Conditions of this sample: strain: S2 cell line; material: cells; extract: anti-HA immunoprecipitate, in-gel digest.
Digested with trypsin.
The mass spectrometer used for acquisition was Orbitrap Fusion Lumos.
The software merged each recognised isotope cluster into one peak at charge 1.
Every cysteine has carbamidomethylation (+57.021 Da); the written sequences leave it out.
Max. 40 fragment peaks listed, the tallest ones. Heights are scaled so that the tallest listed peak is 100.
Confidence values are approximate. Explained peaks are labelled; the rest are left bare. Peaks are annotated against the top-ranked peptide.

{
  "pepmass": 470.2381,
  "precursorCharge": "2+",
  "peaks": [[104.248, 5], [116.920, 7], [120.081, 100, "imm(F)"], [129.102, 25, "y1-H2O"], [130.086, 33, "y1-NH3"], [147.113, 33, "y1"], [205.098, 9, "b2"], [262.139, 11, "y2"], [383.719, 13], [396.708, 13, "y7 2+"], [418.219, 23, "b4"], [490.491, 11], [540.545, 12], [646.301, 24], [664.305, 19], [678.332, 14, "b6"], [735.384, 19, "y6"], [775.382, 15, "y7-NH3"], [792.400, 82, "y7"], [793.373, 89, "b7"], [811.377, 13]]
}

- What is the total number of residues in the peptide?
  It has 8 residues.

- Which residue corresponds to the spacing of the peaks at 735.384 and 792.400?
  With a residue mass of 57.021, glycine (G) matches the gap of 57.016.

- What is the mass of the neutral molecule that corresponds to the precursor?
  938.462 Da [(m/z − 1.00728) × 2].

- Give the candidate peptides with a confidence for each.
  FGGRPYDK
Match confidence: very likely
Other candidates: none found

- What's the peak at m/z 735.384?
  The peak at m/z 735.384 comes from y6, that is, the last 6 residues (GRPYDK), charge 1+.

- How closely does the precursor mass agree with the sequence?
  Against the calculated m/z of 470.2378, the error is +0.7 ppm.

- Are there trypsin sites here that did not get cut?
  None present.

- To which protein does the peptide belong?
  Fatty acid desaturase (Desat1, Q9U972), residues 271 to 278.